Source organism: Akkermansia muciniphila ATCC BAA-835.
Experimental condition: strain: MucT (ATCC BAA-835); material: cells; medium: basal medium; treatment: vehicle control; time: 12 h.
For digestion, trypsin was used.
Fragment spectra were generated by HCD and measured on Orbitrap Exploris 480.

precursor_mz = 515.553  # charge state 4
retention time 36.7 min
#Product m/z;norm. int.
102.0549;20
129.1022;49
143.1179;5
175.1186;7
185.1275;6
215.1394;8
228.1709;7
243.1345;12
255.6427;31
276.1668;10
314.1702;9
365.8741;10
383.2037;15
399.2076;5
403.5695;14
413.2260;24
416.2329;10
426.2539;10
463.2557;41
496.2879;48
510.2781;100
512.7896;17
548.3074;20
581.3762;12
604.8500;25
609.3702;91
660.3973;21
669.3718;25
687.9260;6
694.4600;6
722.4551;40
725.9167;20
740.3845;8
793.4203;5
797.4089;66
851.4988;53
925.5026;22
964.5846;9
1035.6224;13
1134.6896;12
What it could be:
#1 RPELLLELAVKGMVPHTR - near certain, 99%
Mods: none | Chemical formula: C92H159N27O24S | Calculated mass: 2058.1772 Da | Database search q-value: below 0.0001 | Residues the ladder does not order: R1-E3, M13-V14
Interpreted peaks: immonium E = 102.0549; y1 = 175.1186; int(LA) = 185.1275; int(EL-CO) = 215.1394; int(VK) = 228.1709; int(EL) = 243.1345; y4(2+) = 255.6427; y2 = 276.1668; int(ELA) = 314.1702; y10(3+) = 365.8741; b3 = 383.2037; y7(2+) = 399.2076; y11(3+) = 403.5695; y3 = 413.2260; int(VKGM) = 416.2329; b7(2+) = 426.2539; y8(2+) = 463.2557; b4 = 496.2879; y4 = 510.2781; y9(2+) = 512.7896; y10(2+) = 548.3074; a5 = 581.3762; y11(2+) = 604.8500; b5 = 609.3702; y12(2+) = 669.3718; a6 = 694.4600; b6 = 722.4551; y6 = 740.3845; y7 = 797.4089; b7 = 851.4988; y8 = 925.5026; b8 = 964.5846; b9 = 1035.6224; b10 = 1134.6896